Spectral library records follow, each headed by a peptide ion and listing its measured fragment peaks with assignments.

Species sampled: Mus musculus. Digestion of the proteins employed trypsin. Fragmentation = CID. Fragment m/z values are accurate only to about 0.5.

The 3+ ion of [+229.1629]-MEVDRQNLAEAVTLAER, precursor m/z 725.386
376.2 109
430.8 48
485.9 28
490.0 65 b2
490.9 39
543.2 39
551.5 34
571.7 33
589.1 52
594.1 48
600.0 124
608.2 56
643.7 59
672.8 999
677.2 28
687.7 46
689.1 33
690.0 49
690.8 45
692.3 25
693.3 172
699.1 205
700.5 85
701.8 60
704.1 320 b4
705.3 110
707.3 67
708.2 229 b10(2+)
709.8 56
710.7 101
712.2 35
713.2 46
714.1 33
715.1 26
716.1 28
716.7 49
719.3 233 precursor-18(3+)
735.8 242 y13(2+)
737.2 37
743.8 74
759.2 63 y7
765.5 32
773.4 27
783.2 30
793.4 125 y14(2+) or b12(2+)
822.1 47
835.0 118
842.5 58
843.6 196 b13(2+)
862.4 25
888.2 77 y8
891.2 42
891.8 35
900.2 99 b14(2+)
907.3 27 y16(2+)
936.0 87 b15(2+)
959.3 74 y9
973.0 37
976.3 66
1000.6 194 b16(2+)
1008.8 175
1009.7 86
1010.3 111
1011.0 29
Certainty: high, 99%

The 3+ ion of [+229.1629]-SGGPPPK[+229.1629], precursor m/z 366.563
248.1 35
264.6 335 b4(2+)
285.7 198 y3(2+)
304.0 17
312.3 15
313.2 999 b5(2+)
313.9 61
331.6 57
334.2 92 y4(2+)
334.9 10
340.4 267
341.2 13
345.3 18
348.9 25
350.1 19
351.2 18
355.7 12
357.5 21
359.1 14
360.5 59
361.9 26 b6(2+)
376.2 32 y1
406.0 65
417.1 19
430.1 14
431.2 220 b3
432.2 12 b3 iso1
435.8 14
455.3 18
472.0 21
473.3 669 y2
474.3 45 y2 iso1
523.7 17
528.3 126 b4
570.2 149 y3
571.3 21 y3 iso1
Certainty: fairly high, 95%

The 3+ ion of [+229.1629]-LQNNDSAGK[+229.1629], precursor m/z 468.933
230.2 30
252.6 62 y3(2+)
296.3 95 y4(2+)
343.2 16
350.3 55
353.6 33 y5(2+)
366.9 40
376.3 101 y1
399.2 32
407.7 223 b5(2+)
424.5 19
432.1 23
433.2 987 y2
434.3 210 y2 iso1
436.8 101
442.1 84 b6-18(2+)
442.9 378
444.0 19
445.0 40
446.1 18
447.2 46
448.0 68
450.5 24
451.3 597 b6(2+)
453.8 15
455.1 139
457.2 302
458.4 15
459.9 59
461.5 103
462.9 833 precursor-18(3+)
464.0 28
471.2 16
473.1 15
477.8 999 b7-18(2+)
479.0 28
479.9 18
481.4 26
486.8 420 b7(2+)
487.8 15
504.2 230 y3
505.1 43 y3 iso1
506.0 24
506.8 37
515.3 134 b8(2+)
524.3 15
531.4 23
579.3 20
585.3 20 b3
587.5 16
588.3 15
591.2 86 y4
592.4 22
623.5 82
625.1 238
699.1 22 b4
779.2 21
780.1 16
781.1 18
782.3 23
814.3 47 b5
815.3 18 b5 iso1
883.1 25
901.2 24
Certainty: high, 99%

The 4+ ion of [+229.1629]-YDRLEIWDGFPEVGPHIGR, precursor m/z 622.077
227.1 37
232.2 27 y2
241.7 34 y4(2+)
290.4 96 y5(2+)
301.3 12
318.9 83 y6(2+)
326.2 13
345.3 59 y3
368.4 299 y7(2+)
376.3 62
453.8 33 b5(2+)
463.5 39
481.5 396 y9(2+)
483.6 15
508.1 16
510.3 20 b6(2+)
541.6 12
579.3 157 y5
580.3 35 y5 iso1
583.3 41 y11(2+)
584.0 23
586.8 25
592.0 12
596.1 36
601.0 15
601.7 19
603.1 16
604.1 19
607.6 15
610.2 19
613.3 27
616.2 33
617.7 27 precursor-18(4+)
636.3 234 y6
637.3 59 y6 iso1
638.4 12
661.0 231 b8(2+)
679.3 14
689.5 280 b9(2+)
704.9 23
708.6 29
714.5 62
733.8 12
735.4 116 y7
736.5 46 y7 iso1
743.0 15
745.0 26
749.0 82
750.1 14
752.2 32
753.7 20
763.1 999 b10(2+)
771.4 18
791.0 10
862.5 10
864.3 30 y8
867.3 12
875.8 406 b12(2+)
876.5 520
911.6 17
925.7 126 b13(2+)
954.2 100 b14(2+)
961.4 65 y9
962.4 19 y9 iso1
Certainty: high, 99%